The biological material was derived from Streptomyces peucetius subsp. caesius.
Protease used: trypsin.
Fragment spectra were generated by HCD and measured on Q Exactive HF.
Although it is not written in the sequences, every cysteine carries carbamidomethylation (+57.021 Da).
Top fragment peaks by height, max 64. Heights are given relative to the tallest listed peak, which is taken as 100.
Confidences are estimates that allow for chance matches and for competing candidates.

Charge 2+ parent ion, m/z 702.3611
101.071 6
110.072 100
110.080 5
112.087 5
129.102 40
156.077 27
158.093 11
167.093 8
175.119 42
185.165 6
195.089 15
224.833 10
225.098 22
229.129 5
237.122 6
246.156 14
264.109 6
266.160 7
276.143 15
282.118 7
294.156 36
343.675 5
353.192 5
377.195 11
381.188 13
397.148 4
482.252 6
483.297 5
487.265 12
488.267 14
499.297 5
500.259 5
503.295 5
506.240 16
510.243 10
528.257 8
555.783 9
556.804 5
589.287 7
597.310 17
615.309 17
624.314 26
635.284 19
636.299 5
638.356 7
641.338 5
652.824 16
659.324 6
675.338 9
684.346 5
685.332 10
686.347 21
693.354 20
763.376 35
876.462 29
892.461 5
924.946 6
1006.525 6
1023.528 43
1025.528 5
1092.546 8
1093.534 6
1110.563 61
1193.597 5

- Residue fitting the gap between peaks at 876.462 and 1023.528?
  Gap of 147.066 observed, consistent with residue mass 147.068 for phenylalanine (F).

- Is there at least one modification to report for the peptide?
  No, there is none to report.

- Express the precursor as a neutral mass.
  Mass (neutral) 1402.708 Da, computed as (m/z − 1.00728) × 2.

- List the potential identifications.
  VGHSFIKEEMAR - 99%

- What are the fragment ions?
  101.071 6 ?
110.072 100 H immonium
110.080 5 ?
112.087 5 R-NH3 immonium
129.102 40 a(2)
156.077 27 ?
158.093 11 y(1)-NH3
167.093 8 internal GH-CO
175.119 42 y(1)
185.165 6 ?
195.089 15 internal GH
224.833 10 ?
225.098 22 internal HS
229.129 5 y(2)-NH3
237.122 6 ?
246.156 14 y(2)
264.109 6 internal GHS-H2O
266.160 7 a(3)
276.143 15 b(3)-H2O
282.118 7 internal GHS
294.156 36 b(3)
343.675 5 ?
353.192 5 a(4)
377.195 11 y(3)
381.188 13 b(4)
397.148 4 ?
482.252 6 ?
483.297 5 ?
487.265 12 ?
488.267 14 ?
499.297 5 ?
500.259 5 a(5)
503.295 5 ?
506.240 16 y(4)
510.243 10 b(5)-H2O
528.257 8 b(5)
555.783 9 y(9)^2
556.804 5 ?
589.287 7 ?
597.310 17 ?
615.309 17 b(11)^2
624.314 26 y(10)^2
635.284 19 y(5)
636.299 5 ?
638.356 7 ?
641.338 5 b(6)
652.824 16 y(11)^2
659.324 6 ?
675.338 9 ?
684.346 5 ?
685.332 10 ?
686.347 21 ?
693.354 20 precursor-H2O^2
763.376 35 y(6)
876.462 29 y(7)
892.461 5 ?
924.946 6 ?
1006.525 6 ?
1023.528 43 y(8)
1025.528 5 ?
1092.546 8 y(9)-H2O
1093.534 6 y(9)-NH3
1110.563 61 y(9)
1193.597 5 ?

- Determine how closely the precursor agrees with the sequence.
  Taking 702.3586 as the calculated m/z, the error equals +3.5 ppm.